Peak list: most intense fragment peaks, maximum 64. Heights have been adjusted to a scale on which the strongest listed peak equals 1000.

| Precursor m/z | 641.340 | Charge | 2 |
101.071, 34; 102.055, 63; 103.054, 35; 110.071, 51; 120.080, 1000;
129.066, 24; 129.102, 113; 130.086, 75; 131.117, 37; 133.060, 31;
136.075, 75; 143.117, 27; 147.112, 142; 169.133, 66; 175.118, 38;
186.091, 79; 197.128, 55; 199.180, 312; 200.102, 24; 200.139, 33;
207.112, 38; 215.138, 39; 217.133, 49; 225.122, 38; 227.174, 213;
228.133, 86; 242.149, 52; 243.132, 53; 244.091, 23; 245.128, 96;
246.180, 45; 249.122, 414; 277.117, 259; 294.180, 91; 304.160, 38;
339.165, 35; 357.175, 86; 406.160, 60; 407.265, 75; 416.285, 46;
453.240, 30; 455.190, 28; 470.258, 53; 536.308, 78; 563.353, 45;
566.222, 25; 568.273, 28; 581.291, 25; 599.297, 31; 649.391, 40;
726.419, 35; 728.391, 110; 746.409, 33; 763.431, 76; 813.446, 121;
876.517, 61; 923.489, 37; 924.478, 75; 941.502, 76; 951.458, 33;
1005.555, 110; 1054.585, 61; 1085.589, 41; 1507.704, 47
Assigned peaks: y1 +K 147.11; y2 +F 294.18; y3 +L 407.27; y4 +E 536.31; y5 +I 649.39; y6 +N 763.43; y7 +L 876.52; y8 +E 1005.56; b2 +FE 277.12; b3 +E 406.16; y1-H2O 129.10; y1-NH3 130.09; y6-NH3 746.41; a2 249.12; int. LN-CO 200.14; int. EL-CO 215.14; int. EL-H2O 225.12; int. LN 228.13; int. EL 243.13; int. ELN-H2O 339.17; int. ELN 357.18; int. ELNI 470.26; E immonium 102.06; F immonium 120.08
Proposed sequence: FEELNIELFK (99%)
Modifications: none
Elemental formula: C61H92N12O18
Monoisotopic mass: 1280.6653 Da
Cleavages seen: 8 of 9
From protein: Endoplasmic reticulum chaperone BIP (DASC09_044940, A0AAV5QRU0)
Observed mass: 1280.665 Da
Order not fixed by the main ion series: F1-E2

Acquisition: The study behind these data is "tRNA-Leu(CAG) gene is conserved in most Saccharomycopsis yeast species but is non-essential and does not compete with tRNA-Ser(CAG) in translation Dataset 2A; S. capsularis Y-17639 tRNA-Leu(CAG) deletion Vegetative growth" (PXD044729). Sample origin: Saccharomycopsis capsularis. Conditions of this sample: strain: NRRL Y-17639; genotype: tRNA-Leu(CAG) deletion; material: cells; medium: YPD agar; time: 3 days vegetative growth. Protein cleavage by trypsin. Run on Q Exactive. Fragments with a clear isotope pattern were recalculated as singly charged ions.